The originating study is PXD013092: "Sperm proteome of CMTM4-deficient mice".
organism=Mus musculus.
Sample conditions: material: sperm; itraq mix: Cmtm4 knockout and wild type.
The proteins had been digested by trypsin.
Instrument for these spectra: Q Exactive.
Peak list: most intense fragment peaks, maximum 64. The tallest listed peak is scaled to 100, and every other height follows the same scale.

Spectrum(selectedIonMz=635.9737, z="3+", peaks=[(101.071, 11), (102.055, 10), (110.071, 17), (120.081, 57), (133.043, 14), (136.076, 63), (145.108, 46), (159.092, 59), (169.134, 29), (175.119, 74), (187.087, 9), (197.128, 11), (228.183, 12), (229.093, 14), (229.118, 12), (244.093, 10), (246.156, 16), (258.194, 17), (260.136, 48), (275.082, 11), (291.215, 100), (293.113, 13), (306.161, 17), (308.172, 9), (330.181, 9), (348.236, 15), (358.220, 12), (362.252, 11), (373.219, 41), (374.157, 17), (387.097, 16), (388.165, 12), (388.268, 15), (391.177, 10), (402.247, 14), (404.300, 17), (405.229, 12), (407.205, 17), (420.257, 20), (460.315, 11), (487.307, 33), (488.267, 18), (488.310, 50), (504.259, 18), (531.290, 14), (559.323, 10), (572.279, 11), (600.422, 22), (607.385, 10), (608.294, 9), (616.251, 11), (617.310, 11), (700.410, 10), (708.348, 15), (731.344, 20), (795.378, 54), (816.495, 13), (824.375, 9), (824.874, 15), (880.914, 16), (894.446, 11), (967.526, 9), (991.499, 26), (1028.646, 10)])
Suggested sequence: NNINC(+57.02)LWPVSC(+57.02)QEK(+144.10)
How sure: confident, 99%
Modifications: carbamidomethylation on C5, carbamidomethylation on C11 and an iTRAQ 4-plex tag on K14; Backbone bonds with an ion: 8 of 13; Protein match: Lymphocyte antigen 6E (Ly6e, Q64253); Organism: Mus musculus; Precursor neutral mass: 1904.899 Da; Order not shown by the fragments: I3-C5, L6-W7, C11-Q12
Marked peaks:
  101.071 immonium Q
  102.055 immonium E
  133.043 immonium C(cam)
  145.108 intact tag
  159.092 immonium W
  229.093 b2
  291.215 y1
  388.165 int INC(+57.02)
  402.247 y2-H2O
  420.257 y2
  531.290 y3-NH3
  616.251 b5
  708.348 y4
  795.378 y5
  894.446 y6
  991.499 y7